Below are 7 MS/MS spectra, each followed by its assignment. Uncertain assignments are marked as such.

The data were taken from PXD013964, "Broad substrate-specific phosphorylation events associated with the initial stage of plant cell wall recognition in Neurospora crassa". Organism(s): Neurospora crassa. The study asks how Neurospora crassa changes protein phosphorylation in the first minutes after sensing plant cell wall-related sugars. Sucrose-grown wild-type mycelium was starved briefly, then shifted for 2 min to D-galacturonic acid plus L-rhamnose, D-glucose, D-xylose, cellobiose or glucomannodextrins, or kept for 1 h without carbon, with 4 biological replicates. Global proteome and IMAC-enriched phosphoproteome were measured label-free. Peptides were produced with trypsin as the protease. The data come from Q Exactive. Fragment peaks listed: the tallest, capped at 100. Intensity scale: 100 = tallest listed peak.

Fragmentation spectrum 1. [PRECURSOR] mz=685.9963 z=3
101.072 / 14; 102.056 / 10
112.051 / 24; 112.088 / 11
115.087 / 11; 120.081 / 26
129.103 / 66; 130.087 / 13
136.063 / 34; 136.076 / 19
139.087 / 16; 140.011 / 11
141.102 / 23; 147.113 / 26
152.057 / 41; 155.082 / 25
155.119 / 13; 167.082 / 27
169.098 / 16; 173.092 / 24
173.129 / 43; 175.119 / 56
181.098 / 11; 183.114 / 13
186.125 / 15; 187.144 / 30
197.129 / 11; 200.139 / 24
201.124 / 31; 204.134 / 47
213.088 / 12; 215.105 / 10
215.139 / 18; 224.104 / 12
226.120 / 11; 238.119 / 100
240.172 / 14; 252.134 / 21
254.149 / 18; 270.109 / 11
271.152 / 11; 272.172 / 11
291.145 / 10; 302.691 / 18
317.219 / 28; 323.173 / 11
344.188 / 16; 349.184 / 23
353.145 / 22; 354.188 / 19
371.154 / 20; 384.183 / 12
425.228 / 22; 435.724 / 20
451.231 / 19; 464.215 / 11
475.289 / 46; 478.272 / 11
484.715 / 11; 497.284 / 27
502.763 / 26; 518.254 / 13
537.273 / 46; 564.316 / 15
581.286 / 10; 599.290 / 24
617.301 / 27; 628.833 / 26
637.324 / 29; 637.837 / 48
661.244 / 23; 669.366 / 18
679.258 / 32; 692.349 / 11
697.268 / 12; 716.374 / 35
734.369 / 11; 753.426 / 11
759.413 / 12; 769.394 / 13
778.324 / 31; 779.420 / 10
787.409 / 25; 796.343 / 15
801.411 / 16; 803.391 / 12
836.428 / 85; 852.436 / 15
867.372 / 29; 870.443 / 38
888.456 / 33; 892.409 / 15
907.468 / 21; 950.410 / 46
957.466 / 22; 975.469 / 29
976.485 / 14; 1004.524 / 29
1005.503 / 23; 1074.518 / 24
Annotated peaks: 147.113 [y1], 204.134 [y2], 317.219 [y3], 475.289 [y5], 344.188 [y7 2+], 801.411 [y8], 975.469 [y10], 271.152 [b2], 697.268 [b6], 796.343 [b7], 867.372 [b8], 484.715 [b9 2+], 129.103 [y1-H2O], 130.087 [y1-NH3], 186.125 [y2-H2O], 201.124 [y4-NH3 2+], 957.466 [y10-H2O], 354.188 [b3-H3PO4], 425.228 [b4-H3PO4], 599.290 [b6-H3PO4], 679.258 [b6-H2O], 778.324 [b7-H2O], 769.394 [b8-H3PO4], 870.443 [b9-H3PO4], 950.410 [b9-H2O], 435.724 [b9-H3PO4 2+], 270.109 [int. PDG], 371.154 [int. PDGT], 112.088 [imm(R-NH3)]
Proposed peptide: RNT(ph)ASSVATLSSNPDGTLGK
Confidence in the match: fairly high, 85%
Could also be: RNTAS(ph)SVATLSSNPDGTLGK [very low, 10%]
The fragments leave the site open.
Monoisotopic mass: 2054.9634 Da

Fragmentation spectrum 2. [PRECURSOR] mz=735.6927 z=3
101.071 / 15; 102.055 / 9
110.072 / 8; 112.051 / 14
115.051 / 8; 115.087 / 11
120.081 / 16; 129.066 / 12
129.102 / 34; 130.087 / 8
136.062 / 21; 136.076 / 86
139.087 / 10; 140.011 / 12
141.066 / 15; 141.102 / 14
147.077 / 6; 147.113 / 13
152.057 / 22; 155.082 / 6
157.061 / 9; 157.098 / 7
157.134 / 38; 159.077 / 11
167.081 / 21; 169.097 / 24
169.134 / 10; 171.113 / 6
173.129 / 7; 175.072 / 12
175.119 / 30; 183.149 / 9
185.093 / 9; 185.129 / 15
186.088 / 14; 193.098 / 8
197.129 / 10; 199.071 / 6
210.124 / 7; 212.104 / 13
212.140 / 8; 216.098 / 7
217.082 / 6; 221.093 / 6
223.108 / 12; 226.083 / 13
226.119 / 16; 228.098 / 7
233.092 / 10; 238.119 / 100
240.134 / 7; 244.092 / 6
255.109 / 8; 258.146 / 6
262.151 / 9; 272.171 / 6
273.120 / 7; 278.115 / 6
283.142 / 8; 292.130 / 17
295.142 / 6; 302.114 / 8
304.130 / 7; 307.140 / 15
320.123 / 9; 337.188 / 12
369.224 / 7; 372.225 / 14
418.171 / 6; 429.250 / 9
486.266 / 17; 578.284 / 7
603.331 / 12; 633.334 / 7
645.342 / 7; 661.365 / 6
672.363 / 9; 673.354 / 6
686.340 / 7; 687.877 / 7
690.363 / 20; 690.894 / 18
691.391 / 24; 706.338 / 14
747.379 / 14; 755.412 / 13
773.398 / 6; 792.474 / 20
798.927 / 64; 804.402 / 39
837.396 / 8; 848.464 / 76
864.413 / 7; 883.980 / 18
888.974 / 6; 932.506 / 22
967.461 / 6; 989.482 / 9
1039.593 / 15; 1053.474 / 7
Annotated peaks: 175.119 [y1], 661.365 [y6], 1039.593 [y10], 690.894 [y13 2+], 755.412 [y14 2+], 798.927 [y15 2+], 848.464 [y16 2+], 883.980 [y17 2+], 932.506 [y18 2+], 175.072 [b2], 429.250 [y4-NH3], 157.061 [b2-H2O], 244.092 [b3-H3PO4], 147.077 [a2], 240.134 [int. AVS-H2O], 258.146 [int. AVS], 101.071 [imm(Q)], 102.055 [imm(E)], 691.391 [y13 2+ 13C]
Proposed peptide: SSS(ph)PAVSEQGRPAPINTTLGR
Confidence in the match: fairly high, 85%
Could also be: S(ph)SSPAVSEQGRPAPINTTLGR [very low, 10%]; SS(ph)SPAVSEQGRPAPINTTLGR [very low, 5%]
The fragments leave the site open.
Monoisotopic mass: 2204.0587 Da

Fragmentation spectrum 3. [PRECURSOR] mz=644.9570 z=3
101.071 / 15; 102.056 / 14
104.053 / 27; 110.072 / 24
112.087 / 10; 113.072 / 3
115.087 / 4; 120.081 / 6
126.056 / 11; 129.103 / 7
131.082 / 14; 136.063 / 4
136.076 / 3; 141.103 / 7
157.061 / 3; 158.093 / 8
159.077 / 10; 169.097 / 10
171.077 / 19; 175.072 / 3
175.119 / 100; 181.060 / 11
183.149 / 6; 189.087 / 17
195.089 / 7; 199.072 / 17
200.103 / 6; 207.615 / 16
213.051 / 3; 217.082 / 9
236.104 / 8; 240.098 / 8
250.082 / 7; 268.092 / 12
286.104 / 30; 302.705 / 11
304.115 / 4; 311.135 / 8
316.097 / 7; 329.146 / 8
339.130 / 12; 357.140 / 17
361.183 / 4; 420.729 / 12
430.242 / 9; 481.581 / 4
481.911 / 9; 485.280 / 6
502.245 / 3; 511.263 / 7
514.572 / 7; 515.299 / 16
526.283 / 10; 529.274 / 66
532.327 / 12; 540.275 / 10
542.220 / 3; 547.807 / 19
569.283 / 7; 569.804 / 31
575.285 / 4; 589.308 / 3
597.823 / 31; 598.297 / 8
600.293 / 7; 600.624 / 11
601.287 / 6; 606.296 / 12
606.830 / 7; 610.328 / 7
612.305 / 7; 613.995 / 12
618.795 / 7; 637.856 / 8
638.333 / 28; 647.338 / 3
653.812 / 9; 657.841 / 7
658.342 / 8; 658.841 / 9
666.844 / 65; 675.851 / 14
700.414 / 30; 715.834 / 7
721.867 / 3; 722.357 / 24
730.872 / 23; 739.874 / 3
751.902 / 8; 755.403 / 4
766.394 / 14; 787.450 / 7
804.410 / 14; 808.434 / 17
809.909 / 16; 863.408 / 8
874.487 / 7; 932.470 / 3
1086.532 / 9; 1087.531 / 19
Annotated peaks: 175.119 [y1], 361.183 [y3], 529.274 [y5], 575.285 [y10 2+], 618.795 [y11 2+], 715.834 [y13 2+], 217.082 [b2], 304.115 [b3], 158.093 [y1-NH3], 511.263 [y5-H2O], 598.297 [y6-H3PO4], 808.434 [y8-H3PO4], 526.283 [y10-H3PO4 2+], 569.804 [y11-H3PO4 2+], 638.333 [y12-H3PO4 2+], 666.844 [y13-H3PO4 2+], 730.872 [y14-H3PO4 2+], 766.394 [y15-H3PO4 2+], 809.909 [y16-H3PO4 2+], 199.072 [b2-H2O], 286.104 [b3-H2O], 357.140 [b4-H2O], 542.220 [b6-H2O], 653.812 [b13-H3PO4 2+], 102.056 [a1], 189.087 [a2], 612.305 [prec-H3PO4 3+], 131.082 [int. SA-CO], 141.103 [int. PA-CO], 157.061 [int. SS-H2O], 159.077 [int. SA], 169.097 [int. PA], 175.072 [int. SS], 195.089 [int. GH], 200.103 [int. AQ], 101.071 [imm(Q)], 110.072 [imm(H)], 112.087 [imm(R-NH3)]
Proposed peptide: ESSAQGHSSRPIS(ph)PAADR
Confidence in the match: high, 99%
Monoisotopic mass: 1931.8487 Da

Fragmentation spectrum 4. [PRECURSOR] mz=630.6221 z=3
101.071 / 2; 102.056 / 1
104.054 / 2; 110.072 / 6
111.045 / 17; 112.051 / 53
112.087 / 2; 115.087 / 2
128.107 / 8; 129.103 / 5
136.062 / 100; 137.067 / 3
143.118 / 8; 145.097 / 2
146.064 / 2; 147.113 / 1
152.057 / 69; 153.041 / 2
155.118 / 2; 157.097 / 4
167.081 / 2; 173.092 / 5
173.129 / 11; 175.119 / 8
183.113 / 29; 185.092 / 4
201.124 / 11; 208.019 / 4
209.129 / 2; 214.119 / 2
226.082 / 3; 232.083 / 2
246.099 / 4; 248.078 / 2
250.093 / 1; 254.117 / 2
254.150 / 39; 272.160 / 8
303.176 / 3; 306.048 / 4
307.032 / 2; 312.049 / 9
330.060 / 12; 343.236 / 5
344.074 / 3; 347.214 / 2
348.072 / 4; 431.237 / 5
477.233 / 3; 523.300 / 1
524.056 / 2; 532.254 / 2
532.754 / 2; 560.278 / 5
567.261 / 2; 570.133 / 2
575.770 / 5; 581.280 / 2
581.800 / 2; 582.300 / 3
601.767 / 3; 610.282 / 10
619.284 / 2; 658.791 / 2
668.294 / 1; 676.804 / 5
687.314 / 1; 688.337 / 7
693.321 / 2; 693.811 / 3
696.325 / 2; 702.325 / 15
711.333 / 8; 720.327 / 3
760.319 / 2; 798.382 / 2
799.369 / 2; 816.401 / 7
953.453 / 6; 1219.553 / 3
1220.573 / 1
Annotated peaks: 175.119 [y1], 303.176 [y2], 431.237 [y3], 560.278 [y4], 688.337 [y5], 816.401 [y6], 953.453 [y7], 477.233 [y7 2+], 760.319 [y12 2+], 201.124 [b2], 272.160 [b3], 601.767 [b11 2+], 798.382 [y6-H2O], 799.369 [y6-NH3], 532.254 [y8-H2O 2+], 532.754 [y8-NH3 2+], 575.770 [y9-H3PO4 2+], 619.284 [y10-H3PO4 2+], 711.333 [y12-H3PO4 2+], 183.113 [b2-H2O], 254.150 [b3-H2O], 173.129 [a2], 101.071 [imm(Q)], 102.056 [imm(E)], 110.072 [imm(H)], 112.087 [imm(R-NH3)]
Proposed peptide: VTAVPSSS(ph)QHQQEQQR
Confidence in the match: fairly high, 85%
Could also be: VTAVPSS(ph)SQHQQEQQR [very low, 10%]
The fragments leave the site open.
Monoisotopic mass: 1888.8429 Da

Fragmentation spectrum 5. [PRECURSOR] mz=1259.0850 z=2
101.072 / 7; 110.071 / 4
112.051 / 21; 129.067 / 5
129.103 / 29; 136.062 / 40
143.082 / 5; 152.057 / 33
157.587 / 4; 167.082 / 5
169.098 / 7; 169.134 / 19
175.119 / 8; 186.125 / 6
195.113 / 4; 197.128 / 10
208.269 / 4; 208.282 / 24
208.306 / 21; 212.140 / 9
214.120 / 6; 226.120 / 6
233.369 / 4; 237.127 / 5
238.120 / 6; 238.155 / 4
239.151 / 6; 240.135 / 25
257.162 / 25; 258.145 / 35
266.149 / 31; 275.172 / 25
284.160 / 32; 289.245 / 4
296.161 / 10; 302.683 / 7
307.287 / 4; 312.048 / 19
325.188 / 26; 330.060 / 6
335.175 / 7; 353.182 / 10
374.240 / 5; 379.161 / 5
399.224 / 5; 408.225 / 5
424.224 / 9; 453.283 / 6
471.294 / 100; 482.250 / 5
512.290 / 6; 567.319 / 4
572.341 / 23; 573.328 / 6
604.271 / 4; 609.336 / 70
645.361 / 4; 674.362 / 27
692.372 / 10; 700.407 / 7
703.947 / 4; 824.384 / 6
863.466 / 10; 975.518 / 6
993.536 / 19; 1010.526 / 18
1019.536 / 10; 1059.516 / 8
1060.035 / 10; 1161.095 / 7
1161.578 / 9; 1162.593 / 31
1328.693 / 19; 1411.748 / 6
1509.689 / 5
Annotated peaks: 275.172 [y2], 374.240 [y3], 471.294 [y4], 572.341 [y5], 700.407 [y6], 863.466 [y7], 399.224 [b4], 567.319 [b6], 129.103 [y1-H2O], 257.162 [y2-H2O], 258.145 [y2-NH3], 453.283 [y4-H2O], 1328.693 [y12-H3PO4], 1509.689 [y13-H3PO4], 1059.516 [y20-H3PO4 2+], 284.160 [b3-H2O], 993.536 [b11-H3PO4], 266.149 [int. PPA], 325.188 [int. PVQ], 353.182 [int. PPAS], 101.072 [imm(Q)]
Proposed peptide: TSLPPASAGKT(ph)PS(ph)PTTYQTPVQK
Confidence in the match: medium, 75%
Could also be: TS(ph)LPPASAGKTPS(ph)PTTYQTPVQK [very low, 10%]; T(ph)SLPPASAGKTPS(ph)PTTYQTPVQK [very low, 5%]
The fragments leave the site open.

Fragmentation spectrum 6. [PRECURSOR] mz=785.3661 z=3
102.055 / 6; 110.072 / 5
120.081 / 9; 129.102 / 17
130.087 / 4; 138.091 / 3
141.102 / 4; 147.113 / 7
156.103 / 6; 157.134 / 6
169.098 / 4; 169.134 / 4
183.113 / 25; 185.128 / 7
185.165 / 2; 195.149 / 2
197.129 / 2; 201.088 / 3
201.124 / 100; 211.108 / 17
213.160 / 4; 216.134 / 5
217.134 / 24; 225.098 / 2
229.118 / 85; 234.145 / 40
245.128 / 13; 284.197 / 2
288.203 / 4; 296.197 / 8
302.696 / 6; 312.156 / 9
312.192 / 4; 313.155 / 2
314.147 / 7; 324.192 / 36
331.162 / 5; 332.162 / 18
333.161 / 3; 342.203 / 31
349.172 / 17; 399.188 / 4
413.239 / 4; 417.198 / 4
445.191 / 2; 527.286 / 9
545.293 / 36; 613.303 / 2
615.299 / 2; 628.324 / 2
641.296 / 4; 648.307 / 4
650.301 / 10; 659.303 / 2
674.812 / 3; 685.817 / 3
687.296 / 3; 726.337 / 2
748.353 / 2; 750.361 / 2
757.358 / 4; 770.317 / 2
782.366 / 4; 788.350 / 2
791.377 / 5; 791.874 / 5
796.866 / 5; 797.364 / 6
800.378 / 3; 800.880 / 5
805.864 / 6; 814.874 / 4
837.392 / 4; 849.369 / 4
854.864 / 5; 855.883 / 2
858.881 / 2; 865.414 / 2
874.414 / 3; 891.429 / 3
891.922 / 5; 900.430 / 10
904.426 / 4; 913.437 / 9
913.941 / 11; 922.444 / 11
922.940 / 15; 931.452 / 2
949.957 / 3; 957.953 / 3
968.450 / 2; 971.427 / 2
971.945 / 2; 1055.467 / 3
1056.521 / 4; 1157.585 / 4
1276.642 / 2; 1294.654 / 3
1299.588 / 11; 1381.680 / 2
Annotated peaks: 147.113 [y1], 234.145 [y2], 349.172 [y3], 545.293 [y5], 849.369 [y15 2+], 971.427 [y17 2+], 229.118 [b2], 342.203 [b3], 413.239 [b4], 129.102 [y1-H2O], 130.087 [y1-NH3], 216.134 [y2-H2O], 331.162 [y3-H2O], 527.286 [y5-H2O], 628.324 [y6-H3PO4], 1157.585 [y11-H3PO4], 1294.654 [y12-H3PO4], 1381.680 [y13-H3PO4], 800.378 [y15-H3PO4 2+], 922.444 [y17-H3PO4 2+], 957.953 [y18-H3PO4 2+], 211.108 [b2-H2O], 324.192 [b3-H2O], 102.055 [a1], 201.124 [a2], 141.102 [int. AP-CO], 157.134 [int. LA-CO], 169.098 [int. AP], 169.134 [int. PV-CO], 185.128 [int. LA], 185.165 [int. VL-CO], 197.129 [int. PV], 213.160 [int. VL], 217.134 [int. PF-CO], 225.098 [int. SH], 245.128 [int. PF], 284.197 [int. VLA], 312.156 [int. PVD], 332.162 [int. PFS], 399.188 [int. PVDS], 687.296 [int. PFSMSH], 110.072 [imm(H)], 120.081 [imm(F)], 800.880 [y15-H3PO4 2+ 13C], 922.940 [y17-H3PO4 2+ 13C]
Proposed peptide: EVLAPFSMSHTNGRTT(ph)PVDSK
Confidence in the match: medium, 75%
Could also be: EVLAPFSMSHTNGRT(ph)TPVDSK [very low, 10%]; EVLAPFSMSHT(ph)NGRTTPVDSK [very low, 10%]
The fragments leave the site open.

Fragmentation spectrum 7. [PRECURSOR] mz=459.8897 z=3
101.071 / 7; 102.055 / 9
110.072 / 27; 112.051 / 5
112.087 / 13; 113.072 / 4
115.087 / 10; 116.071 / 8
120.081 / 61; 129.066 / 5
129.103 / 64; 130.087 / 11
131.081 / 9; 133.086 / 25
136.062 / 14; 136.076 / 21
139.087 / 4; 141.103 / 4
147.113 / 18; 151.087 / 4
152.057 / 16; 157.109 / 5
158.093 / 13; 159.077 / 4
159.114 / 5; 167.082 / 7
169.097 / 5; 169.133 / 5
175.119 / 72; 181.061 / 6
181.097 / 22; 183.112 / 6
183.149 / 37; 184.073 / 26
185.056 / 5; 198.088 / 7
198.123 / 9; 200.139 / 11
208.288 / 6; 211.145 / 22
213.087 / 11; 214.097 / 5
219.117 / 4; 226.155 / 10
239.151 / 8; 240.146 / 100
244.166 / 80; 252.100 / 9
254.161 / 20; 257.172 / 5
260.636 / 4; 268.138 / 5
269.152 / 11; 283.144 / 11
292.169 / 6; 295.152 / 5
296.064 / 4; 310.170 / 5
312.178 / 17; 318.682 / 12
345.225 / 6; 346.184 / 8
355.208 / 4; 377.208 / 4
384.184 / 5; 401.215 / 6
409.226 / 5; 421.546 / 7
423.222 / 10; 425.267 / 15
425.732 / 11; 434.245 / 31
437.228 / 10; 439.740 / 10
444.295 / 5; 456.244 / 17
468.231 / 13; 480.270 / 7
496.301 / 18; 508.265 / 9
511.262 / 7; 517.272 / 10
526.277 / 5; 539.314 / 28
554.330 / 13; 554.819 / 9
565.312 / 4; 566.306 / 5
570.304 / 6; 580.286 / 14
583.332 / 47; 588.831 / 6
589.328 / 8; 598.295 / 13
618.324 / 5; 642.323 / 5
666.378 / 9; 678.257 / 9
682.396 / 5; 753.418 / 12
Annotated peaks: 175.119 [y1], 312.178 [y2], 496.301 [y4], 583.332 [y5], 292.169 [y5 2+], 682.396 [y6], 254.161 [b2], 355.208 [b3], 157.109 [y1-H2O], 158.093 [y1-NH3], 295.152 [y2-NH3], 566.306 [y5-NH3], 511.262 [b5-H3PO4], 598.295 [b6-H3PO4], 678.257 [b6-H2O], 110.072 [imm(H)], 112.087 [imm(R-NH3)]
Proposed peptide: RPTS(ph)SSVSALHR
Confidence in the match: low, 50%
Could also be: RPTSS(ph)SVSALHR [very low, 25%]; RPTSSS(ph)VSALHR [very low, 10%]
The fragments leave the site open.